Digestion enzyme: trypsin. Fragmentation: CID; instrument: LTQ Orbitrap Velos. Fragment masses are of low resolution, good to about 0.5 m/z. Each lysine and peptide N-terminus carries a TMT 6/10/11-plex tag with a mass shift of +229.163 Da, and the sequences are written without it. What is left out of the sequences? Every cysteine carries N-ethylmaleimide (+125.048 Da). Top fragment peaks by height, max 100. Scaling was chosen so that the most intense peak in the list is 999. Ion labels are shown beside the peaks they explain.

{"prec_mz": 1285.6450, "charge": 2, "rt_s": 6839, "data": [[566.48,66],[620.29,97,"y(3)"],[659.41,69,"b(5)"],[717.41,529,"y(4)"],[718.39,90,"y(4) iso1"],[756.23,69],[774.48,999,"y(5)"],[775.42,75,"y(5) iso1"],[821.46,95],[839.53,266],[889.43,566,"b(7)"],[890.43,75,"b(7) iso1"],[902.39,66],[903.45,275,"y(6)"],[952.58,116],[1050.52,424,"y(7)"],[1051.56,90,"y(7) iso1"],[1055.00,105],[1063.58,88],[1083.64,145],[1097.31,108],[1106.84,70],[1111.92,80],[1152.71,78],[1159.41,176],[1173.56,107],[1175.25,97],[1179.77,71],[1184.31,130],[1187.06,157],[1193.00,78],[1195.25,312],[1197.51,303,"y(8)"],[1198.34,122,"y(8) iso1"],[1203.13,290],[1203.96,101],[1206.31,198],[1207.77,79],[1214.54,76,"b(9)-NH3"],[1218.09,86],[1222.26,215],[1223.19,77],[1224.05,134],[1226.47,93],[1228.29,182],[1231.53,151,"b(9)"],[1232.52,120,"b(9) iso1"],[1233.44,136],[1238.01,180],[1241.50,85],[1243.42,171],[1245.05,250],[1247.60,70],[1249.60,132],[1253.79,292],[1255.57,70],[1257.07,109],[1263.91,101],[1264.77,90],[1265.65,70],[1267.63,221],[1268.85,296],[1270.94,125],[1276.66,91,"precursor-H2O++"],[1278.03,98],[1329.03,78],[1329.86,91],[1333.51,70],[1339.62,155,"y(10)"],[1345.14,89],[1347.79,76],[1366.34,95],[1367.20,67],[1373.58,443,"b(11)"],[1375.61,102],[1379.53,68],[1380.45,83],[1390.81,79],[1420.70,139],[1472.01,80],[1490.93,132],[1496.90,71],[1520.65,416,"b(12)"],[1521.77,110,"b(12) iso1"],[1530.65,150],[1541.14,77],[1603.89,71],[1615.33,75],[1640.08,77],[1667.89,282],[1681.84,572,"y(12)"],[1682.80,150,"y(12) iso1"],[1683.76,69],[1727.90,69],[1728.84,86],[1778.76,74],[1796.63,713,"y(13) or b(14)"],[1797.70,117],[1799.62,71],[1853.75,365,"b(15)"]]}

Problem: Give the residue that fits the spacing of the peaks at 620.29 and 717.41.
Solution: The separation is 97.12, consistent with proline (P) at residue mass 97.05.

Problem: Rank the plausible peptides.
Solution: LATGSDDNCAAFFEGPPFK
Reliability: high, 99%

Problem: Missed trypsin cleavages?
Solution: Zero missed sites.